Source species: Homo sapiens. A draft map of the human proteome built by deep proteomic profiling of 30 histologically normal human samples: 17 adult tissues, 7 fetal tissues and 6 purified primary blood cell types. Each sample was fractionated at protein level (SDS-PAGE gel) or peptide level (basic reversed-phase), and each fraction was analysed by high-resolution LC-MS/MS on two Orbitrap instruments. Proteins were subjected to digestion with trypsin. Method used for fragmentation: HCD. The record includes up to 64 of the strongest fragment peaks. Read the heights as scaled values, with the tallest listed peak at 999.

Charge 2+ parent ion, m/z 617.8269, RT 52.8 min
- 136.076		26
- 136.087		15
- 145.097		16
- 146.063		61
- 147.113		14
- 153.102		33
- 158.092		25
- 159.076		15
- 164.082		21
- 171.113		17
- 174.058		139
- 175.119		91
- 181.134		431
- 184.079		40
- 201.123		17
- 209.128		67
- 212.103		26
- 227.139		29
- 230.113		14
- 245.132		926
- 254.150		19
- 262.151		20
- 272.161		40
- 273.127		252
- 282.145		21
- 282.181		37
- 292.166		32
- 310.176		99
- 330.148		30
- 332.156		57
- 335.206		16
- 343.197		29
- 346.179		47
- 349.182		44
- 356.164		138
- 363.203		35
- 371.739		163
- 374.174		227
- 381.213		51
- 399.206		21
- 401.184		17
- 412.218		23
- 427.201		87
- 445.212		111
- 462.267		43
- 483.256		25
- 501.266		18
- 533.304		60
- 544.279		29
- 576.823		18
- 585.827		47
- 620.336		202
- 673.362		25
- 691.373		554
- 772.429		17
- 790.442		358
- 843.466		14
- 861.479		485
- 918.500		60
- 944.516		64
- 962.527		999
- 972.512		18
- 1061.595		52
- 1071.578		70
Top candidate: [Acetyl]-MVTAVASALSSR
Certainty: very strong, 99%
Formula: C51H91N15O18S
Precursor mass error: +0.4 ppm
Explained intensity: 78%
Cleavages seen: 11 of 11
Measured neutral mass: 1233.639 Da
Order not fixed by the main ion series: none
Fragment matches:
- y1, 175.119
- y2, 262.151
- y3, 349.182
- y4, 462.267
- y5, 533.304
- y6, 620.336
- y7, 691.373
- y8, 790.442
- y9, 861.479
- y10, 962.527
- y11, 1061.595
- b1, 174.058
- b2, 273.127
- b3, 374.174
- b4, 445.212
- b5, 544.279
- y1-NH3, 158.092
- y3-NH3, 332.156
- y7-H2O, 673.362
- y8-H2O, 772.429
- y9-H2O, 843.466
- y10-H2O, 944.516
- b3-H2O, 356.164
- b4-H2O, 427.201
- a1, 146.063
- a2, 245.132
- a3, 346.179
- int(AS), 159.076
- int(AV), 171.113
- int(VT), 201.123
- int(ASA-H2O), 212.103
- int(ASA), 230.113
- int(VTA-H2O), 254.150
- int(VTA), 272.161
- int(TAVA), 343.197